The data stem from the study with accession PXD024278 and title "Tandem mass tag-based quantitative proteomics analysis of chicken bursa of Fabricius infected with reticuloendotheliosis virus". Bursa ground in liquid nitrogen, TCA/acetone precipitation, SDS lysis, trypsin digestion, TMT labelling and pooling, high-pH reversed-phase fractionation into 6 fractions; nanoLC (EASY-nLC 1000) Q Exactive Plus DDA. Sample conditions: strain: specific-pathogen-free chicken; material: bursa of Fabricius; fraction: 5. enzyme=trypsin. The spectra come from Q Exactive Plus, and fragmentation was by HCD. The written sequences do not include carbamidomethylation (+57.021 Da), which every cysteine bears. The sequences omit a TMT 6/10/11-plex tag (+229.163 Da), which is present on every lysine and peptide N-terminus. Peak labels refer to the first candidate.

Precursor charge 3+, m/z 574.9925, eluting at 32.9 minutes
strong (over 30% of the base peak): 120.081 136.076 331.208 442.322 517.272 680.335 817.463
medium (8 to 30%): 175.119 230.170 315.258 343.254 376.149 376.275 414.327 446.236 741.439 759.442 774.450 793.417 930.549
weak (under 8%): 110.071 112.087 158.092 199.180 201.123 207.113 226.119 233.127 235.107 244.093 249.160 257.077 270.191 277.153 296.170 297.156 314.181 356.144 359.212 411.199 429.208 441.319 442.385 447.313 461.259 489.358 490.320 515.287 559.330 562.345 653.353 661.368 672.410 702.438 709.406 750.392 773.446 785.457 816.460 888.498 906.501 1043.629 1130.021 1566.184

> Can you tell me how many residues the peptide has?
13 residues.

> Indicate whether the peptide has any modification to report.
No, none.

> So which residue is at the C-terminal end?
Residue: arginine (R).

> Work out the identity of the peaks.
175.119  y1 +R
331.208  y3 +GV
446.236  y4 +D
517.272  y5 +A
680.335  y6 +Y
793.417  y7 +L
906.501  y8 +L
343.254  b1 +L
442.322  b2 +V
702.438  b4 +PY
817.463  b5 +D
930.549  b6 +L
1043.629  b7 +L
158.092  y1-NH3
314.181  y3-NH3
429.208  y4-NH3
888.498  y8-H2O
315.258  a1
414.327  a2
207.113  int YA-CO
235.107  int YA
244.093  int ADG
249.160  int LY-CO
277.153  int LY
376.149  int PYD
112.087  R-NH3 immonium
136.076  Y immonium
230.170  intact tag

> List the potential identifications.
LVPYDLLYADGVR
ID confidence: 0.99

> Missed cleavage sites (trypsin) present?
There are none.